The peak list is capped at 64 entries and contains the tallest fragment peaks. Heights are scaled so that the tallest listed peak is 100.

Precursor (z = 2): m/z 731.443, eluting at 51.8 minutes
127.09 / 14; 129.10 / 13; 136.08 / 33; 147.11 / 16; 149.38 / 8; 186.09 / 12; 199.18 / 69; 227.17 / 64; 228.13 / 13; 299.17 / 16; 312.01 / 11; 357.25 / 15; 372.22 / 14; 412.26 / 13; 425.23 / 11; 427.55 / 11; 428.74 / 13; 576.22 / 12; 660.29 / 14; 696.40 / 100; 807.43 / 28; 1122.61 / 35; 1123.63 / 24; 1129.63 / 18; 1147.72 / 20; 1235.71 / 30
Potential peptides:
1. IIIGQIQPNQPIK | 90%
Chemical formula: C67H116N18O18 | Calculated monoisotopic mass: 1460.8715 Da | Share of listed intensity explained: 64% | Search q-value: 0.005 | Protein match: Peroxin-7 (GSPATT00005900001, A0BZT1) | Location: 45-57 | Taxon: Paramecium tetraurelia | Measured neutral mass: 1460.871 Da | Residues the ladder does not order: G4-Q7, P8-Q10, P11-I12
Peak annotations:
127.09 / 14 = ?; 129.10 / 13 = y1-H2O; 136.08 / 33 = ?; 147.11 / 16 = y1; 149.38 / 8 = ?; 186.09 / 12 = GQ internal; 199.18 / 69 = a2; 227.17 / 64 = b2; 228.13 / 13 = ?; 299.17 / 16 = IGQ internal; 312.01 / 11 = ?; 357.25 / 15 = y3; 372.22 / 14 = ?; 412.26 / 13 = ?; 425.23 / 11 = ?; 427.55 / 11 = ?; 428.74 / 13 = ?; 576.22 / 12 = ?; 660.29 / 14 = ?; 696.40 / 100 = y6; 807.43 / 28 = y7-NH3; 1122.61 / 35 = y10; 1123.63 / 24 = ?; 1129.63 / 18 = ?; 1147.72 / 20 = ?; 1235.71 / 30 = y11

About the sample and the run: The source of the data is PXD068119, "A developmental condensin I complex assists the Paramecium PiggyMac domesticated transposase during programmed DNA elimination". Sample organism: Paramecium tetraurelia. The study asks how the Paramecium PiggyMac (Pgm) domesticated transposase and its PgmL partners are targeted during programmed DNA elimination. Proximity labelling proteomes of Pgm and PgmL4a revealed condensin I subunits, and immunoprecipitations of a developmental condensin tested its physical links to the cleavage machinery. Proteins were cut into peptides with trypsin. Data were collected on timsTOF Pro 2.